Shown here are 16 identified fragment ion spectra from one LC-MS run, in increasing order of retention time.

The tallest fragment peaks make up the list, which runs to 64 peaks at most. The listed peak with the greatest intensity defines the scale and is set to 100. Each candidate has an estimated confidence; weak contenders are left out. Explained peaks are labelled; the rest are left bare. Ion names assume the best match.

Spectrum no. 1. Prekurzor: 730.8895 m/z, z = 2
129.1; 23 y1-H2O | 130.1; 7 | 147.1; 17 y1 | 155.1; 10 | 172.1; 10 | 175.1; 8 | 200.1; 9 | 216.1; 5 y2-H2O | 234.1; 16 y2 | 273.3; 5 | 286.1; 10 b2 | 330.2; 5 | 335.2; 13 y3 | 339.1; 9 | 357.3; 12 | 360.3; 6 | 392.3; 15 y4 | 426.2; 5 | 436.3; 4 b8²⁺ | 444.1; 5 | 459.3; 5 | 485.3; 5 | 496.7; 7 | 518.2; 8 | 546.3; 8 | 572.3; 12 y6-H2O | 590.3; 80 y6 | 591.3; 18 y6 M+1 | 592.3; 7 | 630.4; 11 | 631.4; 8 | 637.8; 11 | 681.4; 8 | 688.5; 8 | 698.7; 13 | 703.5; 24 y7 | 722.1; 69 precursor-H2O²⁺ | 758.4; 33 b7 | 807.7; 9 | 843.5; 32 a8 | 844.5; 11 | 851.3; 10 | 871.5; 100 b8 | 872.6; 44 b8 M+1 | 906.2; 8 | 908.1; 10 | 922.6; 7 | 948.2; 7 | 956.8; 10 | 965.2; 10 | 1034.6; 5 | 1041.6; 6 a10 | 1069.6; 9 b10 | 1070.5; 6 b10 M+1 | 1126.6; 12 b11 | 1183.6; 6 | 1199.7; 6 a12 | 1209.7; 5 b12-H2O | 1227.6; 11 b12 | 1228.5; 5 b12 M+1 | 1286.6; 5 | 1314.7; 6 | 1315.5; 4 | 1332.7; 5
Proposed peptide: (+42.01)-SRQTATALPTGTSK
Posterior probability: 99%
Precursor error: +0.9 ppm | Matched intensity: 66% | Cleavages seen: 7 of 13 | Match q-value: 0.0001 | Observed mass: 1459.764 Da | Residues whose order the peaks leave open: S1-R2, Q3-A7, P9-T10

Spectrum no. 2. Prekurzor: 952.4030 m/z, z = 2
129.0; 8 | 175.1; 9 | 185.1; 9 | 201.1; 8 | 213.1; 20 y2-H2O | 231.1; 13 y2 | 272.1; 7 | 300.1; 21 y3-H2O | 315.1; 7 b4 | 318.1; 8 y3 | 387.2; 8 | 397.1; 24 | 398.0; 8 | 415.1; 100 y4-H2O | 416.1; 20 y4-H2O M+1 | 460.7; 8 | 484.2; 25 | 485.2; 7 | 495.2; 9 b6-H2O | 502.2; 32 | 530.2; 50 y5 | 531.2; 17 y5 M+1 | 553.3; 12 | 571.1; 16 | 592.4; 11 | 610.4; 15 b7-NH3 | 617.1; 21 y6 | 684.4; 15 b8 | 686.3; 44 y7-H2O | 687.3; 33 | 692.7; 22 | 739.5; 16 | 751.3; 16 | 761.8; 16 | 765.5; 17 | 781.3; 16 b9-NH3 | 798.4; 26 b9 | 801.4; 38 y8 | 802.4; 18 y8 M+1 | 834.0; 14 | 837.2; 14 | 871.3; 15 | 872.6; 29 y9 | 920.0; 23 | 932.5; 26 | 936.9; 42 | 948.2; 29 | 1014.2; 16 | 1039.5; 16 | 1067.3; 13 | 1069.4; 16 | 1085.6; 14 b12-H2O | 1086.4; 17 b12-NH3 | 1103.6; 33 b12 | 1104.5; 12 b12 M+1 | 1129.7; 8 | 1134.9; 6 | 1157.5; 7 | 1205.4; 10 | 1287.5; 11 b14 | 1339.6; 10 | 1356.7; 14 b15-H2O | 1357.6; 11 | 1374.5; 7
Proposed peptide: LGGSPTNGNSM(+15.99)APSSPDSDP
Posterior probability: 90%
Precursor error: +0.7 ppm | Matched intensity: 50% | Cleavages seen: 9 of 19 | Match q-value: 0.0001 | Observed mass: 1902.791 Da | Residues whose order the peaks leave open: L1-S4, P5-G8, S10-M11, P13-S14, P16-D17, D19-P20

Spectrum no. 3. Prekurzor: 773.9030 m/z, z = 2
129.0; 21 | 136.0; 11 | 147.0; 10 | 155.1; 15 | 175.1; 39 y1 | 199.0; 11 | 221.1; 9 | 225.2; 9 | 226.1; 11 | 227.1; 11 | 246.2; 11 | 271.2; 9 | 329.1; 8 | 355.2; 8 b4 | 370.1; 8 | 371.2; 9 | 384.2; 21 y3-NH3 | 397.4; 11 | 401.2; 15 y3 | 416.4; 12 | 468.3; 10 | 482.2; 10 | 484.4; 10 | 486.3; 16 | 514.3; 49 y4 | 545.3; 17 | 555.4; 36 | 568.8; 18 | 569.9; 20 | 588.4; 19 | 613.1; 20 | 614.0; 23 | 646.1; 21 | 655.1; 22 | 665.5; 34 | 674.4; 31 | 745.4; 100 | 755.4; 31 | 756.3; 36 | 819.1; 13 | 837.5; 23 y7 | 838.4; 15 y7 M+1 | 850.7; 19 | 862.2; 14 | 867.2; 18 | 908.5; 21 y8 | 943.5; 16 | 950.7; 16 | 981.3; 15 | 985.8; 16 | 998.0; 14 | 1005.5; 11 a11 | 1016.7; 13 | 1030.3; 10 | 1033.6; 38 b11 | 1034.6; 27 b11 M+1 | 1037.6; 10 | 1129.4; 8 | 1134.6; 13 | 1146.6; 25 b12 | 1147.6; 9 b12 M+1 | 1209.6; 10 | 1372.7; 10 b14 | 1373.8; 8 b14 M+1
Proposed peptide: (+42.01)-ASPGAGRAPPELPER
Posterior probability: 90%
Precursor error: +1.0 ppm | Matched intensity: 27% | Cleavages seen: 6 of 14 | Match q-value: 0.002 | Observed mass: 1545.791 Da | Residues whose order the peaks leave open: A1-G4, A5-R7, P9-E11, P13-E14

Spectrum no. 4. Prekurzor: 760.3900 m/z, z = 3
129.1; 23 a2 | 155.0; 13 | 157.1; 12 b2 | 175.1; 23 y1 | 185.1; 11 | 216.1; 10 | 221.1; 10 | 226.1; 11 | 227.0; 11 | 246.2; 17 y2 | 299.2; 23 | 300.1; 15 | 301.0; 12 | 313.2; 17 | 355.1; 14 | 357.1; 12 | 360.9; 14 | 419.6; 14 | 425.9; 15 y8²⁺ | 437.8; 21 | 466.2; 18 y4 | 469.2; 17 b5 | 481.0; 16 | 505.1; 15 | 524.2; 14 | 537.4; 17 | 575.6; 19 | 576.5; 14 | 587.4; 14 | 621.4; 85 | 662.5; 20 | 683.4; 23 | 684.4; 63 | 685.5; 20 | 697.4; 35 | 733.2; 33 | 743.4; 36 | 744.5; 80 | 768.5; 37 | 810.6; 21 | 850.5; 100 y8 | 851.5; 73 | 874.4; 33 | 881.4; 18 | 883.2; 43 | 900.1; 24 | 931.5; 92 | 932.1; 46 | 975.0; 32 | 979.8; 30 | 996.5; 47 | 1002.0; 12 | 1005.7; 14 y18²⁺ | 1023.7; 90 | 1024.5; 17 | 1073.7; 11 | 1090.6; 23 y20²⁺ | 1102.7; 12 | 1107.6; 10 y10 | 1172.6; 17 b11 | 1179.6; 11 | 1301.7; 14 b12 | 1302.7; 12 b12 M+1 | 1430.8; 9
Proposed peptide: VGLQANRNTFAEQPSTVGYAR
Posterior probability: 99%
Precursor error: +1.2 ppm | Matched intensity: 19% | Cleavages seen: 10 of 20 | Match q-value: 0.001 | Observed mass: 2278.148 Da | Residues whose order the peaks leave open: Q4-A5, N6-A11, P14-V17, G18-Y19

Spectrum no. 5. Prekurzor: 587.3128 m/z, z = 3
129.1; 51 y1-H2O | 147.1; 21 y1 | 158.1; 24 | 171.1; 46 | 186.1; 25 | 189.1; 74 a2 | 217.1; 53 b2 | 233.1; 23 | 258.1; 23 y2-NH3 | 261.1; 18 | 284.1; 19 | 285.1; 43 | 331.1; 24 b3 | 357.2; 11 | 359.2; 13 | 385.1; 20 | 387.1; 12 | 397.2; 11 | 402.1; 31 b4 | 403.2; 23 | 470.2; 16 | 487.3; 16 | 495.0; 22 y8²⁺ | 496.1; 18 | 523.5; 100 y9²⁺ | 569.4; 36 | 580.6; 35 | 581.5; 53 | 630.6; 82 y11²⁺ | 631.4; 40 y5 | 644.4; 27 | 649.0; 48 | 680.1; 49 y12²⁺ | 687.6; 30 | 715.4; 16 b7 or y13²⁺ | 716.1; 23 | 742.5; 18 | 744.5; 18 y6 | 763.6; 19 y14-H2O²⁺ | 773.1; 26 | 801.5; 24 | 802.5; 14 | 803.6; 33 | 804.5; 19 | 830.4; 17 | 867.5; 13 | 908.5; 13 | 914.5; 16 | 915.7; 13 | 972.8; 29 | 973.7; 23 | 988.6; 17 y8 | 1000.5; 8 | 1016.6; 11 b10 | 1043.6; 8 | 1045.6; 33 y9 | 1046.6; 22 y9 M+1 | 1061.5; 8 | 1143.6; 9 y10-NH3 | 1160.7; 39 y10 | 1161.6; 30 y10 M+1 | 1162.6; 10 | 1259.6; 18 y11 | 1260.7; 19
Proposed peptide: SENAVVDGPFLVEKQK
Posterior probability: 99%
Precursor error: +0.8 ppm | Matched intensity: 47% | Cleavages seen: 10 of 15 | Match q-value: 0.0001 | Observed mass: 1758.917 Da | Residues whose order the peaks leave open: S1-E2, P9-F10, V12-Q15

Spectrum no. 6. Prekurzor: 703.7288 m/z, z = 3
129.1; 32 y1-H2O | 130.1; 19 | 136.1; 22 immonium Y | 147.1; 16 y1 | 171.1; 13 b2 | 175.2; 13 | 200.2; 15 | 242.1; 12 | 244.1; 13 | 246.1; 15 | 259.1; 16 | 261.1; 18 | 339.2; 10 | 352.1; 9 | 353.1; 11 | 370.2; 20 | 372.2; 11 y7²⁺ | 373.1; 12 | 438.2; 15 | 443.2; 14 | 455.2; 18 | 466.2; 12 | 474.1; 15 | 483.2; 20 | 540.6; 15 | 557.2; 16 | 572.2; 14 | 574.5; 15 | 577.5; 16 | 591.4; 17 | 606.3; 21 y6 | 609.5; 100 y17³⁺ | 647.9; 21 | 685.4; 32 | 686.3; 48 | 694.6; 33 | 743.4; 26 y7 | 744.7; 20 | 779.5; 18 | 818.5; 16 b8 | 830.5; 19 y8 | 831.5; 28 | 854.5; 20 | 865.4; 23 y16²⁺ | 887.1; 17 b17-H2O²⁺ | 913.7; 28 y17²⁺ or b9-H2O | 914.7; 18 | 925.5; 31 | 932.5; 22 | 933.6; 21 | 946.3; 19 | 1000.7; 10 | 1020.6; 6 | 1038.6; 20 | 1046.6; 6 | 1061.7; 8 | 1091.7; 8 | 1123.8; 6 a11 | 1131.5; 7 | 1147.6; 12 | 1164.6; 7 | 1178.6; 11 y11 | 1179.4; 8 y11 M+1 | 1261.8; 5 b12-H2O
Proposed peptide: LGLPPKIVIGYQSHADTATK
Posterior probability: 90%
Precursor error: +0.7 ppm | Matched intensity: 32% | Cleavages seen: 9 of 19 | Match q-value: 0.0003 | Observed mass: 2108.165 Da | Residues whose order the peaks leave open: L1-G2, P5-V8, G10-Q12, A15-T19

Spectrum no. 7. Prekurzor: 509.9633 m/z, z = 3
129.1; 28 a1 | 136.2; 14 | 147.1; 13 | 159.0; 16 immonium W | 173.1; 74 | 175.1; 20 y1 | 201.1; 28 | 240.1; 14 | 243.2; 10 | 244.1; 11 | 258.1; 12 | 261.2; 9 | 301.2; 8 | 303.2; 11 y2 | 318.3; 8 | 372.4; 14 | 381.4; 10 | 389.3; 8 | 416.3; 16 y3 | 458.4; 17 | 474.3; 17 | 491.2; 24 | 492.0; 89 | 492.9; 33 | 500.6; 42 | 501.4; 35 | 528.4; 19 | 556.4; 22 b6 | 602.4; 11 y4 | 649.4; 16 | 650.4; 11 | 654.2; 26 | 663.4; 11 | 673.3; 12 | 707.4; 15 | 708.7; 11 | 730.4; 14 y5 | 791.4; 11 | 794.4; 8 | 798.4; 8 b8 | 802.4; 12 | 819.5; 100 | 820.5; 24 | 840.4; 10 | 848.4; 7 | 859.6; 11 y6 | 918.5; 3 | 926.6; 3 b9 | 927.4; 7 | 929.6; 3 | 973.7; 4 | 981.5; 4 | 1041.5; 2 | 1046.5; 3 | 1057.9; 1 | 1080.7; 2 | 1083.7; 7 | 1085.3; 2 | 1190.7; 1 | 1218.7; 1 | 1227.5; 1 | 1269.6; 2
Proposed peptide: RGTAGLLEQWLKR
Posterior probability: 90%
Precursor error: -0.0 ppm | Matched intensity: 16% | Cleavages seen: 7 of 12 | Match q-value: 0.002 | Observed mass: 1526.868 Da | Residues whose order the peaks leave open: R1-L6

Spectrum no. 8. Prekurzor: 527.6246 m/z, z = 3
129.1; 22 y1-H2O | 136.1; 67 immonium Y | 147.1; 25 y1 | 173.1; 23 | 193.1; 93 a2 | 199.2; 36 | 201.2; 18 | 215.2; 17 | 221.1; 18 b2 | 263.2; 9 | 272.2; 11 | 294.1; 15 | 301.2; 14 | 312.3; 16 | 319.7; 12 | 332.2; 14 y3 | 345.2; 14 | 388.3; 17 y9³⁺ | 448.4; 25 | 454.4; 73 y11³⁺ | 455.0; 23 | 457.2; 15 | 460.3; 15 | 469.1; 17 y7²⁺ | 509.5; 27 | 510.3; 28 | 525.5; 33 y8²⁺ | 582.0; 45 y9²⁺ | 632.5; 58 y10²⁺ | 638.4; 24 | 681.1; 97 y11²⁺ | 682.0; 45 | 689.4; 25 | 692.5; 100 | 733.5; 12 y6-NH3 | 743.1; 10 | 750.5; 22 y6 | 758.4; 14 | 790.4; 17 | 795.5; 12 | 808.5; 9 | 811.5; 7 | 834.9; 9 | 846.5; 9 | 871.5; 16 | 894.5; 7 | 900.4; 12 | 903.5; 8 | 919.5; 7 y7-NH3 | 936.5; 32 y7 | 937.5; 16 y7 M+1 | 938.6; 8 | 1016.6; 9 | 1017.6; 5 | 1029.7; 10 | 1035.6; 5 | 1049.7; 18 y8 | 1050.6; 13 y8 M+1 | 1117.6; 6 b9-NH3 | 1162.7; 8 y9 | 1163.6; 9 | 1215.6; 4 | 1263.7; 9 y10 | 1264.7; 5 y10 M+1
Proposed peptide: GYPTLLWFRDGKK
Posterior probability: 99%
Precursor error: +0.6 ppm | Matched intensity: 51% | Cleavages seen: 8 of 12 | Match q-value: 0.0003 | Observed mass: 1579.852 Da | Residues whose order the peaks leave open: G1-Y2, F8-D10, G11-K12

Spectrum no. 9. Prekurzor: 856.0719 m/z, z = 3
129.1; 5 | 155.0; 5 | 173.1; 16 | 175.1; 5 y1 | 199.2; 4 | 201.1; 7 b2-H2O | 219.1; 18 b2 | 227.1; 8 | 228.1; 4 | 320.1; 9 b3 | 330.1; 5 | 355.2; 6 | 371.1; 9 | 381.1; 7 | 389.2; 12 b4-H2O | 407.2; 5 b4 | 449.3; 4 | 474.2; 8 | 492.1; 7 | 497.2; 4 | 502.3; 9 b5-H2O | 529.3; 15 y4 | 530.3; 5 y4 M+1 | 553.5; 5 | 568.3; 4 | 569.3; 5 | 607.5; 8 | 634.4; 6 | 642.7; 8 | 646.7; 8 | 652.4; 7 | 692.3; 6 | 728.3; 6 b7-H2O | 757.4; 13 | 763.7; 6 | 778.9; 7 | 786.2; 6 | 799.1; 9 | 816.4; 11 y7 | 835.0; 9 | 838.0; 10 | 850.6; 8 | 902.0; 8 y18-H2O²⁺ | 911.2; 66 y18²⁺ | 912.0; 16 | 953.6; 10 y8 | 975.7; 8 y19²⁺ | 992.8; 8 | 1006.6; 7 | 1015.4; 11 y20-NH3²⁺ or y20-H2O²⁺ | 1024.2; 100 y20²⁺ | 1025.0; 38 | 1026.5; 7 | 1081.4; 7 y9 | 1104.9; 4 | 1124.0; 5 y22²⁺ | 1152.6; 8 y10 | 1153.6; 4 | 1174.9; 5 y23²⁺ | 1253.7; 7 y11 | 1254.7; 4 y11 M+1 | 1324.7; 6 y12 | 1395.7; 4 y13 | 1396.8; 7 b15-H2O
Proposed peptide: M(+15.99)ATSIPEPEGAAAATAQHSAEPWAR
Posterior probability: 99%
Precursor error: +0.8 ppm | Matched intensity: 54% | Cleavages seen: 15 of 24 | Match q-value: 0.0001 | Observed mass: 2565.194 Da | Residues whose order the peaks leave open: M1-A2, P8-A12, S19-E21, P22-A24

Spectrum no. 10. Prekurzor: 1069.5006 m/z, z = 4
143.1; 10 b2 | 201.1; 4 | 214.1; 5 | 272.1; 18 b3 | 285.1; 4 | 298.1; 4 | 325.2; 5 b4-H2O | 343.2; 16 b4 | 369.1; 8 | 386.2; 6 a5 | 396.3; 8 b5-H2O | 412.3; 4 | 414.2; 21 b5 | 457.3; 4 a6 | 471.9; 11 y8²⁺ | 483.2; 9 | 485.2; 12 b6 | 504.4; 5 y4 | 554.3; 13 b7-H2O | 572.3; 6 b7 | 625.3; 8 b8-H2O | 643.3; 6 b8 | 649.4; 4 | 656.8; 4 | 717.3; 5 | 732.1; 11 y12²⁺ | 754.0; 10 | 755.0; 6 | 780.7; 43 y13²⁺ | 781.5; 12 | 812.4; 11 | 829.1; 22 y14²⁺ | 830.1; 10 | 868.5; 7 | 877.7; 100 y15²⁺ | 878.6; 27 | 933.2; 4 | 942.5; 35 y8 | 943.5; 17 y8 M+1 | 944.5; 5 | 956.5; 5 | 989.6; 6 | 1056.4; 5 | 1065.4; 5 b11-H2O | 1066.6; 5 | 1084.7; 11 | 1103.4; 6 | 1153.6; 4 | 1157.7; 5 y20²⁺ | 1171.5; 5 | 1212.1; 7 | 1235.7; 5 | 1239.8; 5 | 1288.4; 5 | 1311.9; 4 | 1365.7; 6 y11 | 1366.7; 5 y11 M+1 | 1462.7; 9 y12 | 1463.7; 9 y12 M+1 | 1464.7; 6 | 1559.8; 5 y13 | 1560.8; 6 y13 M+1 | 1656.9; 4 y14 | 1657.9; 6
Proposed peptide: AAEAAASAYYNPGNPHNVYM(+15.99)PTSQPPPPPYYPPEDKKTQ
Posterior probability: 99%
Precursor error: +1.0 ppm | Matched intensity: 65% | Cleavages seen: 15 of 38 | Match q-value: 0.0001 | Observed mass: 4273.973 Da | Residues whose order the peaks leave open: Y9-Y19, M20-Q24, P29-Y31, P32-D35, K36-Q39

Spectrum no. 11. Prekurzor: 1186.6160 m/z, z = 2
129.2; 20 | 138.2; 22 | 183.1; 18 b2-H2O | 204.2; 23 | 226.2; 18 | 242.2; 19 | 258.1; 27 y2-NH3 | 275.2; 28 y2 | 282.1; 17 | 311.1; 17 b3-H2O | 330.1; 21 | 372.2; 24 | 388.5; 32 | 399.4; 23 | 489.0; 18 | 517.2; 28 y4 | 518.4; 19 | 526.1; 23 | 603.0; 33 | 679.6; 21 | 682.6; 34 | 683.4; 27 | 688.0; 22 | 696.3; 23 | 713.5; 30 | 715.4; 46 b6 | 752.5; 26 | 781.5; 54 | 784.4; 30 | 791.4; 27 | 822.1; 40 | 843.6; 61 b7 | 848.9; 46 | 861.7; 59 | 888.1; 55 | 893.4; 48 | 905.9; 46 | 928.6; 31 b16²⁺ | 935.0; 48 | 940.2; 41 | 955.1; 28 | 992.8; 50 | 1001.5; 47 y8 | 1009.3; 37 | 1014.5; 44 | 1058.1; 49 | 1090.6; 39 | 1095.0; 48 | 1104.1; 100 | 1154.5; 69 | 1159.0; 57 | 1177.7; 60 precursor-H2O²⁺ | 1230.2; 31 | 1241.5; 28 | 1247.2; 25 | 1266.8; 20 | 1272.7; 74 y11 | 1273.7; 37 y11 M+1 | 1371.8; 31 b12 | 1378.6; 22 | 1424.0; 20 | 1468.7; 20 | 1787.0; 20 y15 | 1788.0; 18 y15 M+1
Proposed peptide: ISQEKEQQESLALEELELQK
Posterior probability: 90%
Precursor error: +2.4 ppm | Matched intensity: 24% | Cleavages seen: 7 of 19 | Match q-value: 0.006 | Observed mass: 2371.217 Da | Residues whose order the peaks leave open: I1-K5, Q8-E9, S10-A12, L13-L16, E17-L18, Q19-K20

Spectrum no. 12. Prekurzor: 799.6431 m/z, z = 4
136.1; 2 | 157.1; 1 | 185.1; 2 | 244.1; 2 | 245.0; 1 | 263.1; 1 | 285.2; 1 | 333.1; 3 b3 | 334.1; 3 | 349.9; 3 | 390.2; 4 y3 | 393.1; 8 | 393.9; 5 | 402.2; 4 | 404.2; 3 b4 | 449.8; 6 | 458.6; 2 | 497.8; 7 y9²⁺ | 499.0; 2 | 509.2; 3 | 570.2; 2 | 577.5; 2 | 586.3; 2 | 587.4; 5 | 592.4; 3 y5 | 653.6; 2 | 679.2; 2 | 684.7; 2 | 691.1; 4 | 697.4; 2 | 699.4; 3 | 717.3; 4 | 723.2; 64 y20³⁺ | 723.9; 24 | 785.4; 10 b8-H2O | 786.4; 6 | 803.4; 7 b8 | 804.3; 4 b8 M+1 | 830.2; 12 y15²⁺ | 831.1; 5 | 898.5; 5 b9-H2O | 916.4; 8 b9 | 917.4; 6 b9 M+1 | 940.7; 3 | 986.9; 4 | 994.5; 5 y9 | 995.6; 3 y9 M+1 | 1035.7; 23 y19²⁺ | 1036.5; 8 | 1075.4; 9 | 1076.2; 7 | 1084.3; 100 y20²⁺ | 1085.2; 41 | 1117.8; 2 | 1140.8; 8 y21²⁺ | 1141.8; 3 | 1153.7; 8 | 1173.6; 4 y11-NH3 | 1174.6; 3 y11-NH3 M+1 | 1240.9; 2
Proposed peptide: M(+15.99)GQAPSQSLLPPAQDQPRSPVPSAFSDQSR
Posterior probability: 90%
Precursor error: +0.6 ppm | Matched intensity: 59% | Cleavages seen: 10 of 29 | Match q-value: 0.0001 | Observed mass: 3194.543 Da | Residues whose order the peaks leave open: M1-Q3, P5-S8, P12-D15, Q16-V21, P22-F25, S26-D27, Q28-R30

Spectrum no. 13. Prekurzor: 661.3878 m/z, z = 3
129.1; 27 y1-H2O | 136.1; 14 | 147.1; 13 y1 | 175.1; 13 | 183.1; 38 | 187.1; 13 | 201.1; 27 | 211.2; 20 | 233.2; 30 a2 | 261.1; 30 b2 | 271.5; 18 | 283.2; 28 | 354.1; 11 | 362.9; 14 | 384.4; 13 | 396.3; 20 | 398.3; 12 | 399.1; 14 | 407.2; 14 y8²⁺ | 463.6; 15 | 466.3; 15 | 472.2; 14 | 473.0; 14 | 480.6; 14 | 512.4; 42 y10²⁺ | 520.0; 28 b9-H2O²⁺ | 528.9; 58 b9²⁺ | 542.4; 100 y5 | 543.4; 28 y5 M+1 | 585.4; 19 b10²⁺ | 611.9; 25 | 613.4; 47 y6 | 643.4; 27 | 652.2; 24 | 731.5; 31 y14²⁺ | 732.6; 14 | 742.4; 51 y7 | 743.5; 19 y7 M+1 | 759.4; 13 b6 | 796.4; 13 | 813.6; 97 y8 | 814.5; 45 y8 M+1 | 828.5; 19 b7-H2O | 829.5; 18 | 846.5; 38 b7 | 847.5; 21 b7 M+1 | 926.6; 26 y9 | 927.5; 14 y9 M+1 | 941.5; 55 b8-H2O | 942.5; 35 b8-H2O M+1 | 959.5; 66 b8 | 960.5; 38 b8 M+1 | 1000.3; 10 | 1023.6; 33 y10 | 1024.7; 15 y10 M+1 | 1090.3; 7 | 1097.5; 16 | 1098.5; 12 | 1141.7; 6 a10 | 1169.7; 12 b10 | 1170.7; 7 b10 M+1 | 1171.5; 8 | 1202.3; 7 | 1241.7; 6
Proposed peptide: LFLFHTSLPIAEAPGKLK
Posterior probability: 99%
Precursor error: +0.8 ppm | Matched intensity: 68% | Cleavages seen: 11 of 17 | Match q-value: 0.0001 | Observed mass: 1981.142 Da | Residues whose order the peaks leave open: L1-F2, L3-F4, H5-T6, P14-L17

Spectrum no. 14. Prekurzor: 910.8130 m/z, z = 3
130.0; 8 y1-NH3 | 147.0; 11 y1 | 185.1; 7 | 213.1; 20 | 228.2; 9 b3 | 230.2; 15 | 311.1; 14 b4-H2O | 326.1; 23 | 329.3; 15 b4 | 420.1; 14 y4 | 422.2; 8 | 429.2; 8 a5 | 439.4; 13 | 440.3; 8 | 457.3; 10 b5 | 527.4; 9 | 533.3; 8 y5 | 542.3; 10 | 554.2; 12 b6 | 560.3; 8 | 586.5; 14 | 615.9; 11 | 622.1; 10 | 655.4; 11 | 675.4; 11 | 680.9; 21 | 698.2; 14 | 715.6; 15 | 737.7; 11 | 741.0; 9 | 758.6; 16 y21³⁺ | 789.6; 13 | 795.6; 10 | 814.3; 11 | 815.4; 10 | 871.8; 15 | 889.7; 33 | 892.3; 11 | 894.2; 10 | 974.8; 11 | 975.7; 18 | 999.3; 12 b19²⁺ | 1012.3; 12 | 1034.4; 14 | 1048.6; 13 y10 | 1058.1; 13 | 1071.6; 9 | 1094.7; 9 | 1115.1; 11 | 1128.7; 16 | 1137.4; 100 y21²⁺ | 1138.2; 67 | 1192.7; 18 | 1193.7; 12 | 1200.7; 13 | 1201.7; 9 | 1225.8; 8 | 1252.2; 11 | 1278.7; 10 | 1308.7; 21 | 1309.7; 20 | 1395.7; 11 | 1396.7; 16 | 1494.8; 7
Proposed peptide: GGITQPNINDSLEITKLDSSIISEGK as its M+1 isotope
Posterior probability: 90%
Matched intensity: 26% | Cleavages seen: 9 of 25 | Observed mass: 2729.417 Da (M+1 peak) | Residues whose order the peaks leave open: G1-I3, N7-K16, L17-S19, S20-I21, S23-G25

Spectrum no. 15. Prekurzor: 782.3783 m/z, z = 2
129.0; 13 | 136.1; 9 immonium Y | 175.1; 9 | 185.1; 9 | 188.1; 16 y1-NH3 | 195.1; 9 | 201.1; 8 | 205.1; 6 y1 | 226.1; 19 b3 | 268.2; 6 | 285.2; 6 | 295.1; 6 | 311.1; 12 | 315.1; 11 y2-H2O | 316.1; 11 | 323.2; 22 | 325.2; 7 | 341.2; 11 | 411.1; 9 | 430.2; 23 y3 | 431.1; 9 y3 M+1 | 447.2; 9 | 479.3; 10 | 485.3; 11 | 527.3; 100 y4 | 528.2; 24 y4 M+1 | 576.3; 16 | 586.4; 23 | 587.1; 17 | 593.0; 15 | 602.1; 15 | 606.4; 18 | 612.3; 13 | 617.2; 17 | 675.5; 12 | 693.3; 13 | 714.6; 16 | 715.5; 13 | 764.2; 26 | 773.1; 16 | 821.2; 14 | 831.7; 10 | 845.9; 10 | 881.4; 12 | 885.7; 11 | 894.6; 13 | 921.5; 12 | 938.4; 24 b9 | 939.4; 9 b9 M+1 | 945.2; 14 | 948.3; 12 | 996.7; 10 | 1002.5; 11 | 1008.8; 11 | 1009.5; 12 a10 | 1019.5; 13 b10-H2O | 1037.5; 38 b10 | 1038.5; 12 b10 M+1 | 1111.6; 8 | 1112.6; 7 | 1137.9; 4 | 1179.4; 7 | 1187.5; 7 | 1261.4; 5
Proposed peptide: APGTPTYSYVPPQW
Posterior probability: 90%
Precursor error: +1.0 ppm | Matched intensity: 36% | Cleavages seen: 5 of 13 | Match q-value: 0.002 | Observed mass: 1562.742 Da | Residues whose order the peaks leave open: A1-G3, T4-Y9, P12-Q13

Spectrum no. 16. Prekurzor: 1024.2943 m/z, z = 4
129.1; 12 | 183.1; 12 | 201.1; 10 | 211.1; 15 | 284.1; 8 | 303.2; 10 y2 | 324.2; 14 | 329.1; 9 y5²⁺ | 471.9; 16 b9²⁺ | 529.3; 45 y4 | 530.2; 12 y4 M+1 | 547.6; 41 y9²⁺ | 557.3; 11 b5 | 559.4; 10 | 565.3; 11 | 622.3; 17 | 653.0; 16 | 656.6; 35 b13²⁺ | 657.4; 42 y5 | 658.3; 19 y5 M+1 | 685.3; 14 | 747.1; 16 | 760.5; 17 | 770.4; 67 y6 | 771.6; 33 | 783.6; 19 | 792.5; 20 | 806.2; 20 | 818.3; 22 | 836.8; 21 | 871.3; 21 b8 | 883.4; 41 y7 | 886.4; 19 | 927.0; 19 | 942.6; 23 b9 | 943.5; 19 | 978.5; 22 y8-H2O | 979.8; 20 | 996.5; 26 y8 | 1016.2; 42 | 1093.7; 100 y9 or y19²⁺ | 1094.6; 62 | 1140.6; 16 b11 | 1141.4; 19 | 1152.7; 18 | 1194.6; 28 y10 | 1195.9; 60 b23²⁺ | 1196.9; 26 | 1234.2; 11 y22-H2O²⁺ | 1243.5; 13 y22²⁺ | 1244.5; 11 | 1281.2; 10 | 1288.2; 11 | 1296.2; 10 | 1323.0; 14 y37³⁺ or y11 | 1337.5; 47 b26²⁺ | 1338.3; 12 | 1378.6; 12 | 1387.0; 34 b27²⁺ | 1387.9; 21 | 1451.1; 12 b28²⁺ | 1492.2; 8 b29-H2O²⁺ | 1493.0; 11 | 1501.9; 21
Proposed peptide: KGELESNLAVVNGANISVIQHESPADVQTPLIIQPEQR
Posterior probability: 90%
Precursor error: +0.9 ppm | Matched intensity: 54% | Cleavages seen: 17 of 37 | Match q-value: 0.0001 | Observed mass: 4093.148 Da | Residues whose order the peaks leave open: K1-E5, S6-L8, N12-G13, A14-I16, S17-S23, P24-D26, P35-E36, Q37-R38

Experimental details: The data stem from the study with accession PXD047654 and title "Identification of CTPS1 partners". Organism(s): Homo sapiens. The study asks which proteins associate with the CTP synthetase CTPS1. GFP-tagged CTPS1 or GFP alone was stably expressed in CTPS1-knockout HEK293T cells and pulled down with anti-GFP beads for interactor identification by LC-MS/MS, with four independent samples per bait. The sample: strain: HEK293T; material: cells; extract: GFP-Trap immunoprecipitate, on-bead tryptic digest. For digestion, trypsin was used. The measurements used Orbitrap Fusion as the mass spectrometer and HCD for fragmentation. MS2 resolution: low (0.5 m/z tolerance).